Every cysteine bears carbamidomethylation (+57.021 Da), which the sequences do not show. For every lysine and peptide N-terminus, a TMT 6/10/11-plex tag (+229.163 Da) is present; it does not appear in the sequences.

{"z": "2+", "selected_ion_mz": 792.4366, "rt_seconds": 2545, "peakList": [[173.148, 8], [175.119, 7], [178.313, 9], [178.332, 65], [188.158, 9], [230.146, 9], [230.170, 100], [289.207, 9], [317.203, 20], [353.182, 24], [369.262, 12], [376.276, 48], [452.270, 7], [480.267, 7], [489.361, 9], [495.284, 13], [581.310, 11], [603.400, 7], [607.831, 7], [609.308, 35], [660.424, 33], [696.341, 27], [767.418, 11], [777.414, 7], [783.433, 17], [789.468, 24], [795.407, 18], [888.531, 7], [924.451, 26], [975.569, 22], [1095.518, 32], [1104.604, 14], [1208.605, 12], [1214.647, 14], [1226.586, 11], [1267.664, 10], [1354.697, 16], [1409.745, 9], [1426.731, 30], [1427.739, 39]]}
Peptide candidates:
1) SYESVEGNIK (0.99)
Modifications: only the fixed ones
Elemental formula: C64[13C]8H116N14[15N]2O23
Calculated mass: 1582.8608 Da
Precursor error: -1.4 ppm
Matched intensity: 64%
Bonds covered: 9 of 9
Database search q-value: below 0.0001
Measured neutral mass: 1582.859 Da
Identified fragments: 230.17: cleaved tag, 376.28: y(1), 609.31: b(3), 660.42: y(4), 1095.52: b(8), 696.34: b(4), 924.45: b(6), 789.47: y(5), 975.57: y(7), 317.20: b(1), 795.41: b(5), 783.43: parent-H2O(2+), 1104.60: y(8), 1208.61: b(9), 581.31: a(3), 767.42: a(5), 1267.66: y(9), 489.36: y(2), 289.21: a(1), 603.40: y(3), 888.53: y(6), 452.27: a(2), 480.27: b(2)

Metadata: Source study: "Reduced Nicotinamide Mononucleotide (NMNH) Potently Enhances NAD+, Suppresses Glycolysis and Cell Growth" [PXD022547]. Sample organism: Homo sapiens. Sample conditions: material: cultured cells. The digestion used trypsin. Note that the data were acquired on Orbitrap Fusion Lumos with HCD fragmentation.